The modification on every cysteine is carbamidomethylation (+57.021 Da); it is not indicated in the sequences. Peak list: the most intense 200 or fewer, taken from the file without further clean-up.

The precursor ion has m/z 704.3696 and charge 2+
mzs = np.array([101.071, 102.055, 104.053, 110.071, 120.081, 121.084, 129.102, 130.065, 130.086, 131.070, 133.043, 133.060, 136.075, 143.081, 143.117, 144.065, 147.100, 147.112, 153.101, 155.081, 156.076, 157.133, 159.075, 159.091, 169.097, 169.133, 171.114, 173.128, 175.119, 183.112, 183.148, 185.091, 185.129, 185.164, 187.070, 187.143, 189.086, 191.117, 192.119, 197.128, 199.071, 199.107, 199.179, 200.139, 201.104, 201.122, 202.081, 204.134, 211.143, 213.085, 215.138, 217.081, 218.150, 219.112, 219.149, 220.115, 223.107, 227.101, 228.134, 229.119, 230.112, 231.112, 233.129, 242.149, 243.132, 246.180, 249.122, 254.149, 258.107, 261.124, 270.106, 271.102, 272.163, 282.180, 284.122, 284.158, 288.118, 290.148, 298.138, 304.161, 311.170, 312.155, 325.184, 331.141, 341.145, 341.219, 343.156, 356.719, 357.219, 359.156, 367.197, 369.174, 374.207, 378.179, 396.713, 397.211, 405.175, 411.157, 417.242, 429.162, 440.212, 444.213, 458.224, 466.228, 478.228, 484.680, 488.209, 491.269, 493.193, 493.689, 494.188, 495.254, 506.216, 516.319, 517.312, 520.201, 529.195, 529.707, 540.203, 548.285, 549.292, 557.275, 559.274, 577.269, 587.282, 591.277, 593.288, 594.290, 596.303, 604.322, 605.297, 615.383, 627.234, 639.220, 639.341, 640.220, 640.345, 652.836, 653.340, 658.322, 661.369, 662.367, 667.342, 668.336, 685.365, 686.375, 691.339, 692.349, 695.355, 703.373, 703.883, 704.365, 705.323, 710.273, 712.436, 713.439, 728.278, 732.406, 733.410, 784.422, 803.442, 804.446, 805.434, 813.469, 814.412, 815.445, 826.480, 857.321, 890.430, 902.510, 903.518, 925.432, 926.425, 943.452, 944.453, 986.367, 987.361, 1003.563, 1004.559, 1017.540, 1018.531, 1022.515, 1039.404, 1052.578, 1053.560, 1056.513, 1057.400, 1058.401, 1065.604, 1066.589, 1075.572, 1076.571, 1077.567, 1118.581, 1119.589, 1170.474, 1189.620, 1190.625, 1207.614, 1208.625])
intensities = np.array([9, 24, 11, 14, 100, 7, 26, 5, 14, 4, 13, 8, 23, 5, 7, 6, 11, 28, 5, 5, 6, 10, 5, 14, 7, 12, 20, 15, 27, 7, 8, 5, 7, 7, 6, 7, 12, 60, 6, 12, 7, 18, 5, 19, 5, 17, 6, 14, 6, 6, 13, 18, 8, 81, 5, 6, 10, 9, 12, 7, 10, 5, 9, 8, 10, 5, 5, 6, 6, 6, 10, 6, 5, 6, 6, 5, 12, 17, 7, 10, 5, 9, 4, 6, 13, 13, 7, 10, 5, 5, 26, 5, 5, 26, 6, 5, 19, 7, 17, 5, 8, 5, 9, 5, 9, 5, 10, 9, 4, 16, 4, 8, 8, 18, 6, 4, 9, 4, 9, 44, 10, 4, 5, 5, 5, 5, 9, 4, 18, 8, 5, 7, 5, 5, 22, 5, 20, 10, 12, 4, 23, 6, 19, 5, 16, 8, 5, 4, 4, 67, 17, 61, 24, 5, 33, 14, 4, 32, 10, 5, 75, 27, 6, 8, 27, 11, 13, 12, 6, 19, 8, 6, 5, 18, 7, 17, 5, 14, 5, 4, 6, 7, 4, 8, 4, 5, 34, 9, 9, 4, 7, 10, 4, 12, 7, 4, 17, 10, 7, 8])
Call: FAADTVAAIGLCAK, probability 0.99
Mods: only the fixed ones | Molecular formula: C62H102N16O19S | Monoisotopic mass: 1406.7228 Da | Mass error: +1.3 ppm | Explained intensity: 38% | Backbone bonds with an ion: 12 of 13 | Precursor neutral mass: 1406.725 Da
Explained peaks:
imm F	120.081
imm F 13C	121.084
y1-18	129.102
y1-17	130.086
imm C(cam)	133.043
y1	147.112
a2	191.117
a2 13C	192.119
y2-18	200.139
b2-18	201.104
y2-17	201.122
y2	218.150
b2	219.112
b2 13C	220.115
int VAA	242.149
int AAD	258.107
int ADT-18	270.106
int ADT	288.118
b3	290.148
int GLC	331.141
int AADT	359.156
y3	378.179
b4	405.175
b5-18	488.209
y4	491.269
y5	548.285
y5 13C	549.292
b6-18	587.282
b6	605.297
b7-18	658.322
y6	661.369
y6 13C	662.367
p-18^2+	695.355
p^2+	704.365
y7	732.406
y7 13C	733.410
y8	803.442
y8 13C	804.446
y9	902.510
y9 13C	903.518
y10	1003.563
y10 13C	1004.559
y11	1118.581
y11 13C	1119.589
y12	1189.620
y12 13C	1190.625
Apparently also in the isolation window: ASHDESTEEAIEFATQYGK, charge 3, m/z 704.98; its peaks: b2 159.075, y2 204.134, y3 367.197, y4 495.254, b5 540.203, y5 596.303, b6 627.234, y6 667.342, b7 728.278, y7 814.412, b8 857.321, y8 943.452, b9 986.367, b10 1057.400

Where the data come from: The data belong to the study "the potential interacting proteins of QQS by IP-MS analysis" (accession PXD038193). The origin of the sample is Arabidopsis thaliana. Sample details: material: anthers; time: flower stage 12-15; genotype: QQS overexpression (35S:QQS-GFP); extract: anti-GFP immunoprecipitation. The proteins were cleaved with trypsin. Instrument: LTQ, HCD.